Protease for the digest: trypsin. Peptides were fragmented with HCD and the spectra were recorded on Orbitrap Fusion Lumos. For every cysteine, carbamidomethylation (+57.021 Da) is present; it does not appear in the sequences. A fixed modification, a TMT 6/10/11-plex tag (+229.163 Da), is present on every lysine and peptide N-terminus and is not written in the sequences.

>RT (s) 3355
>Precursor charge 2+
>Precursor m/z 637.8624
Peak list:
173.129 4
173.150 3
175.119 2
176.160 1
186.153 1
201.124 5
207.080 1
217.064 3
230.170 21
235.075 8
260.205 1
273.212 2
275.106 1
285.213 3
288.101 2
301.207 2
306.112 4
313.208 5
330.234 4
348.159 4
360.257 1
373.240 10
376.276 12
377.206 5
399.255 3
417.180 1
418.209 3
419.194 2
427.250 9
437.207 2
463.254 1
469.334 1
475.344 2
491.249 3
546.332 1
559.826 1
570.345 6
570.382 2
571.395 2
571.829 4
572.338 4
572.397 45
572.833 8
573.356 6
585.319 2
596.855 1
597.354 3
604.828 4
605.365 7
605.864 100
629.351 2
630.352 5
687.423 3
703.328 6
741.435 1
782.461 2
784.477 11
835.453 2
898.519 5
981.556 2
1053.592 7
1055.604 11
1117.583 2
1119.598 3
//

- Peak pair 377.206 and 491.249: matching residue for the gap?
  Observed 114.043, residue mass 114.043, matched to asparagine (N).

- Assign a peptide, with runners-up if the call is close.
  M[Oxidation]NPDPVK
P(correct): 0.99

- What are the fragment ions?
  605.86 [p-CH4SO^2] | 572.40 [y3] | 230.17 [whole tag] | 376.28 [y1] | 784.48 [y5] | 427.25 [b2-CH4SO] | 703.33 [b4] | 898.52 [y6] | 377.21 [b1] | 491.25 [b2] | 687.42 [y4] | 835.45 [b6-CH4SO] | 475.34 [y2] | 629.35 [p-NH3^2] | 463.25 [a2]

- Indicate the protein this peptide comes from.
  thioredoxin-dependent peroxiredoxin (tpxA, Q7X4K8), residues 184 to 190 (shared; other genes: 1).

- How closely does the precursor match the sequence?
  Compared with the calculated m/z (637.8626), the error amounts to -0.3 ppm.

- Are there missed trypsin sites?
  There are none.